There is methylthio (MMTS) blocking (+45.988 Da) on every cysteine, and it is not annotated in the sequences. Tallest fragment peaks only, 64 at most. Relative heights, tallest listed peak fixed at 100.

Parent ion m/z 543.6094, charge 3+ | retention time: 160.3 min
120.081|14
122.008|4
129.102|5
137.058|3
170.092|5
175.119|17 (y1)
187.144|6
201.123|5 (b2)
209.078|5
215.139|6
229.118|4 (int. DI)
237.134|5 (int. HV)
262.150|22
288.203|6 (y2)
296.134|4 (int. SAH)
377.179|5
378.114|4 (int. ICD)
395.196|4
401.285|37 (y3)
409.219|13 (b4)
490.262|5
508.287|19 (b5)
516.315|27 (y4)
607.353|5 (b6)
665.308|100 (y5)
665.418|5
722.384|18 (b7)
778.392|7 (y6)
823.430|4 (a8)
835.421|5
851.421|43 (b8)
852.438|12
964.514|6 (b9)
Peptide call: LSAHVVDEICDILR
ID confidence: almost certain, 99%
Calculated monoisotopic mass: 1627.8062 Da; Share of listed intensity explained: 76%; Cleavages seen: 11 of 13; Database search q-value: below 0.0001; Organism: Saccharomyces cerevisiae; Neutral mass: 1627.806 Da

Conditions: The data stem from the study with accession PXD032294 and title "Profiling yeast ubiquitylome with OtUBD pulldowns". Sample origin: Saccharomyces cerevisiae. Conditions of this sample: material: whole cell lysate, affinity pulldown eluate; medium: YPD; time: mid-exponential phase. The proteins were cleaved with trypsin. The peptides were measured on Q Exactive.